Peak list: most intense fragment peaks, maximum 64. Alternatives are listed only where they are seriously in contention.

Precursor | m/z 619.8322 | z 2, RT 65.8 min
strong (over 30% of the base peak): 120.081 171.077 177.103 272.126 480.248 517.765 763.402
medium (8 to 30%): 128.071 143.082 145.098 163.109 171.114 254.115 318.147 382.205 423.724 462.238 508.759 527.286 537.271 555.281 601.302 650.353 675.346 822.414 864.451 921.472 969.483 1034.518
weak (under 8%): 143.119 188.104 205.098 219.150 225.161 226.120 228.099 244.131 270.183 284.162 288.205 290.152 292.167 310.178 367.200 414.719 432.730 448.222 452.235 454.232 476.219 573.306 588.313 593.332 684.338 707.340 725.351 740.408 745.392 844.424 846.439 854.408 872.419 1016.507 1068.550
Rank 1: VAVFFSNTPTR
Est. probability: 90%
Calculated mass: 1237.6455 Da
Intensity explained: 13%
Cleavages seen: 5 of 10
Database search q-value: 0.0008
Precursor neutral mass: 1237.650 Da
Fragment assignments: 588.313 (y5), 675.346 (y6), 822.414 (y7), 969.483 (y8), 1068.550 (y9), 171.114 (b2), 270.183 (b3), 143.119 (a2), 120.081 (imm. F)

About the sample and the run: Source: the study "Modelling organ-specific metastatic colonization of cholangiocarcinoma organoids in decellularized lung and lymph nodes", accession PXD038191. The sample originates from Homo sapiens. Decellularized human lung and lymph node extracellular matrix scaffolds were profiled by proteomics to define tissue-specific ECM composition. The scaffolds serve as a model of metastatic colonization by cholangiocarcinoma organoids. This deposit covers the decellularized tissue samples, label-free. The protein sample was treated with trypsin for digestion. The spectra come from Orbitrap Fusion Lumos, and fragmentation was by HCD.